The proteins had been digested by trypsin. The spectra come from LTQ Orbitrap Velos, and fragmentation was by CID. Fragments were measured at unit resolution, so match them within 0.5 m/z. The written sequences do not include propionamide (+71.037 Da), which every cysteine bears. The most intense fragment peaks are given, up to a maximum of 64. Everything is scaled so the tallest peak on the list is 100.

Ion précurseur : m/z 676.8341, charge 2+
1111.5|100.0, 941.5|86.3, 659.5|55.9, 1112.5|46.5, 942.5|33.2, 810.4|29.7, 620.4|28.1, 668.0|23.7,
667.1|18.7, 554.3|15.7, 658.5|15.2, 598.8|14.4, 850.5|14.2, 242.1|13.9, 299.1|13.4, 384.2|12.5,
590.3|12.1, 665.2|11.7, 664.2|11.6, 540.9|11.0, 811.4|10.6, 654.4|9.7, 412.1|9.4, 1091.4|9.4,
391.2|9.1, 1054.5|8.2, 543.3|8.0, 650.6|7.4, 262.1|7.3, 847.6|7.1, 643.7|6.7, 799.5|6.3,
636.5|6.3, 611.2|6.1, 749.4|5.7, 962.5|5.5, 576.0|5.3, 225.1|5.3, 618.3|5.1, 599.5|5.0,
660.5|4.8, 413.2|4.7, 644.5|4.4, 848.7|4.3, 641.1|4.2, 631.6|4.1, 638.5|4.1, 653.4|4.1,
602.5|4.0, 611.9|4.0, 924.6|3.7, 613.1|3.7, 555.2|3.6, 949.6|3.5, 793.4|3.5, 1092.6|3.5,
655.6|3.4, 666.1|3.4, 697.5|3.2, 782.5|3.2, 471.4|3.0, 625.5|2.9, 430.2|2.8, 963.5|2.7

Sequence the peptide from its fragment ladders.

Precursor m/z 676.8341, charge 2+, neutral mass 1351.654 Da.

y-ion ladder, read starting at the C-terminus, from H2O plus a proton (19.018):
y2 262.1: +243.1 = possibly D + K/Q, or E + N, or G + W, or R + S
y3 391.2: +129.1 = E
y4 554.3: +163.1 = Y
y6 810.4: +256.1 = maybe K/Q + K/Q
y7 941.5: +131.1 = M
y8 1054.5: +113.0 = L/I
y9 1111.5: +57.0 = G
Subtracting the last y ion from MH+: 241.2 = possibly K/Q + L/I

b series from the N-terminal end, starting value H+ (1.007):
b2 242.1: +241.1 = possibly K/Q + L/I
b3 299.1: +57.0 = G
b4 412.1: +113.0 = L/I
b5 543.3: +131.2 = M
b7 799.5: +256.2 = maybe K/Q + K/Q
b8 962.5: +163.0 = Y
b9 1091.4: +128.9 = E
Beyond the last b ion, up to the whole peptide (MH+, less water): 243.3 = possibly D + K/Q, or E + N, or G + W, or R + S

These steps get as far as <241.1>GLM<256.2>YE<243.1>, leaving the gaps open. Read L as L or I.

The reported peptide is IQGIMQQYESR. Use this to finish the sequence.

IQ weighs 241.143, for the gap of 241.1.
QQ weighs 256.117, for the gap of 256.2.
SR weighs 243.133, for the gap of 243.1.
Total: 1351.655 Da calculated, 1351.654 Da from the precursor.

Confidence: 0.99
Ion assignments:
| m/z | ion |
|---|---|
| 225.1 | b_2-NH3 |
| 242.1 | b_2 |
| 262.1 | y_2 |
| 299.1 | b_3 |
| 384.2 | a_4 |
| 391.2 | y_3 |
| 412.1 | b_4 |
| 471.4 | y_7++ |
| 543.3 | b_5 |
| 554.3 | y_4 |
| 555.2 | y_4 isotope |
| 620.4 | y_10++ |
| 653.4 | b_6-H2O |
| 654.4 | b_6-NH3 |
| 664.2 | y_5-H2O |
| 665.2 | y_5-NH3 |
| 666.1 | y_5-NH3 isotope |
| 668.0 | precursor-H2O++ |
| 793.4 | y_6-NH3 |
| 799.5 | b_7 |
| 810.4 | y_6 |
| 811.4 | y_6 isotope |
| 941.5 | y_7 |
| 942.5 | y_7 isotope |
| 962.5 | b_8 |
| 963.5 | b_8 isotope |
| 1054.5 | y_8 |
| 1091.4 | b_9 |
| 1092.6 | b_9 isotope |
| 1111.5 | y_9 |
| 1112.5 | y_9 isotope |